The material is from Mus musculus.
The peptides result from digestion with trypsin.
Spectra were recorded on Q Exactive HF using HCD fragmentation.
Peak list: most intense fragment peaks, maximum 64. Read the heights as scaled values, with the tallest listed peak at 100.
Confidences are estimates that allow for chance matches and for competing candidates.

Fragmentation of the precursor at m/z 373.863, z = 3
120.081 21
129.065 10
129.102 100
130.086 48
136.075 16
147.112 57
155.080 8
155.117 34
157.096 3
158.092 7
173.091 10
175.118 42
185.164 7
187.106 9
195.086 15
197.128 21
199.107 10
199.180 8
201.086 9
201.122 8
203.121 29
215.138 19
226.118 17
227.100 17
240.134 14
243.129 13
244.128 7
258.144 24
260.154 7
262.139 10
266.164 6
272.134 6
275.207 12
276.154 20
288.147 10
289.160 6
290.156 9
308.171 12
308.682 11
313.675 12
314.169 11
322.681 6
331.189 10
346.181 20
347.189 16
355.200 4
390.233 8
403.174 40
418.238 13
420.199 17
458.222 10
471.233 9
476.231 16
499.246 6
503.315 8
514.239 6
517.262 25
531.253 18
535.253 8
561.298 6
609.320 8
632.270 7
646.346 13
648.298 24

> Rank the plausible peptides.
RMDKLEAEK
Match probability: 0.99
Lower-ranked matches: none

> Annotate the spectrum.
  147.112 y1
  276.154 y2
  347.189 y3
  476.231 y4
  288.147 b2
  403.174 b3
  322.681 b5^2+
  129.102 y1-H2O
  130.086 y1-NH3
  258.144 y2-H2O
  458.222 y4-H2O
  514.239 b4-NH3
  313.675 b5-H2O^2+
  314.169 b5-NH3^2+
  260.154 a2

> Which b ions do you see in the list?
b2, b3 and b5.

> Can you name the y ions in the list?
y1, y2, y3 and y4.

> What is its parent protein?
Coiled-coil domain-containing protein 6 (Ccdc6, D3YZP9), residues 213 to 221.

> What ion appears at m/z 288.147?
The signal at m/z 288.147 corresponds to b2, namely the first 2 residues (RM), charge 1+.